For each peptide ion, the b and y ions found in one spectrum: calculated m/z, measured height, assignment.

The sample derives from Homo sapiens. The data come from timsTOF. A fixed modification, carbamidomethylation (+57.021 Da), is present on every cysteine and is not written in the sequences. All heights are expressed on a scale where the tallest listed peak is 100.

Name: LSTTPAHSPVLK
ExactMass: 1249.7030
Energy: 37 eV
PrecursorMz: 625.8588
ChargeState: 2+
m/z|intensity|ion
848.50|100.0|y8
1050.59|72.3|y10
456.32|63.9|y4
543.35|36.1|y5
680.41|32.8|y6
991.52|30.2|b10

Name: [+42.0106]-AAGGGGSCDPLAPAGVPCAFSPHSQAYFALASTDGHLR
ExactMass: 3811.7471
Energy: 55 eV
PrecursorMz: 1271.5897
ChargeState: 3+
m/z|intensity|ion
1217.07|100.0|y22^2
485.26|87.9|y9^2
1295.12|83.2|y24^2
775.27|64.5|b9
985.40|63.1|b11
482.28|57.0|y4
979.48|56.4|y18^2
872.32|55.0|b10
969.51|50.3|y9
500.21|49.7|b7
1379.16|47.0|y26^2
1519.75|47.0|y29^2
1266.61|45.6|y23^2
887.44|43.6|y16^2
785.39|39.6|y7
1187.62|39.6|y11
1414.68|38.9|y27^2
1088.53|38.3|y20^2
356.16|33.5|b5
413.18|32.9|b6
698.36|32.9|y6
935.96|32.9|y17^2
1056.44|32.2|b12
856.43|30.9|y8
299.14|22.8|b4
1350.68|12.8|y12
660.24|7.4|b8

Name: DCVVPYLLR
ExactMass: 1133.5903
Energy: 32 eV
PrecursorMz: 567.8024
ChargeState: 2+
m/z|intensity|ion
661.40|100.0|y5
760.47|70.0|y6
276.06|62.5|b2
375.13|61.2|b3
564.35|55.6|y4
859.54|34.4|y7
401.29|28.8|y3

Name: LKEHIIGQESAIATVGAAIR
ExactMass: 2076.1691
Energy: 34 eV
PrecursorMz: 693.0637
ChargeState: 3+
m/z|intensity|ion
687.41|100.0|y7
487.30|94.5|y5
603.83|92.1|b11^2
568.31|76.4|b10^2
795.95|61.2|b15^2
586.37|55.8|y6
660.37|53.3|b12^2
436.27|49.1|y9^2
695.89|48.5|b13^2
728.91|47.9|y15^2
942.57|44.8|y10
1206.65|44.2|b11
621.37|37.6|b5
758.45|37.0|y8
524.79|35.8|b9^2
1135.61|35.2|b10
359.24|33.3|y3
734.46|27.3|b6
430.28|26.7|y4
871.54|25.5|y9
1048.58|25.5|b9
1158.65|24.9|y12
1029.61|20.0|y11
791.48|18.2|b7
919.54|14.6|b8

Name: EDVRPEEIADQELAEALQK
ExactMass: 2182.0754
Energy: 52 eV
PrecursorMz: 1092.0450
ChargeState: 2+
m/z|intensity|ion
388.26|100.0|y3
500.25|81.6|b4
659.37|75.2|y6
459.29|66.1|y4
1282.59|43.1|b11
855.38|39.5|b7
772.46|38.5|y7
968.47|33.9|b8
588.34|31.2|y5
726.34|17.4|b6
1029.56|10.1|y9

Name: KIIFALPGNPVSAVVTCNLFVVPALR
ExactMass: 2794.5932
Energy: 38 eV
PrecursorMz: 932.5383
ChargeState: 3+
m/z|intensity|ion
619.37|100.0|b12^2
456.29|96.0|y4
1121.13|79.4|b21^2
804.48|45.2|b16^2
555.36|44.7|y5
704.42|41.7|b14^2
954.58|40.7|b9
686.46|39.7|b6
753.96|37.2|b15^2
654.43|35.2|y6
1188.66|33.7|y10
573.38|31.2|b5
941.52|30.2|b18^2
1071.59|30.2|b20^2
654.89|27.6|b13^2
355.27|26.6|b3
359.24|26.6|y3
921.52|26.6|y17^2
1487.84|24.6|y13
914.58|22.1|y8
884.49|20.1|b17^2
801.50|19.1|y7
1028.63|19.1|y9
1308.77|19.1|b13

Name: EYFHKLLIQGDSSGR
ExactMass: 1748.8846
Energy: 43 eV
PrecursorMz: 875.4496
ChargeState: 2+
m/z|intensity|ion
578.25|100.0|y6
819.40|79.5|y8
706.31|64.3|y7
1172.65|54.3|b9
1044.59|42.4|b8
1045.56|40.4|y10
1173.66|33.1|y11